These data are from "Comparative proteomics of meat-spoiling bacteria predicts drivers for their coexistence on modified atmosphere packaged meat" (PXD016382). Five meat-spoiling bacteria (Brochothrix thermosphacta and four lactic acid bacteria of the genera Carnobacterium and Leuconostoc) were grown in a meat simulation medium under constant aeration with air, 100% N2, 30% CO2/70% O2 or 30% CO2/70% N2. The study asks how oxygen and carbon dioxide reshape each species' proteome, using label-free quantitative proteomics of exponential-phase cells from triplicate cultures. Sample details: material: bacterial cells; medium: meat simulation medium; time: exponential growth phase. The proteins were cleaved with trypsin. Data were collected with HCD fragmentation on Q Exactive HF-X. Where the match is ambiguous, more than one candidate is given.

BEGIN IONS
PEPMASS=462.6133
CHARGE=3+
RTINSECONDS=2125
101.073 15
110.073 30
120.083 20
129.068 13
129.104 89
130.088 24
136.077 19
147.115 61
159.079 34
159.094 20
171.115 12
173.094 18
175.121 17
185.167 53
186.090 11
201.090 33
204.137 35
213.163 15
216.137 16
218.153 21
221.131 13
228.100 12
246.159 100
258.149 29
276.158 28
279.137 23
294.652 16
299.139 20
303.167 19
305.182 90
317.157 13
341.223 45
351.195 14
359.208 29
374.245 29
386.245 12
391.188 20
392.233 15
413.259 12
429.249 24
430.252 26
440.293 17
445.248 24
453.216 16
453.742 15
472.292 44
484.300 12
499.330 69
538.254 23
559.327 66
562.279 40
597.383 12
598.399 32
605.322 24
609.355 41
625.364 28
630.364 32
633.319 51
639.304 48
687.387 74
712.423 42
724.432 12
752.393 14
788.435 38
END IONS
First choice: SKVALVTGAGQGIGK (0.99)
Elemental formula: C60H108N18O19
Monoisotopic mass: 1384.8038 Da
Bonds covered: 10 of 14
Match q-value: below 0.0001
From protein: diacetyl reductase [(S)-acetoin forming] (C122C_1679, A0A9Q3SXF0)
Position in protein: 2-16
Observed mass: 1384.818 Da
Order not fixed by the main ion series: S1-K2, V3-A4, G10-Q11, G12-I13
Peak annotations:
129.104  y1-H2O
687.387  y8
499.330  b5
559.327  y6
147.115  y1
341.223  b7-H2O++
788.435  y9
204.137  y2
598.399  b6
630.364  y7
374.245  y4
258.149  int. VTG
130.088  y1-NH3
216.137  b2
101.073  Q immonium
386.245  b4
186.090  int. GAG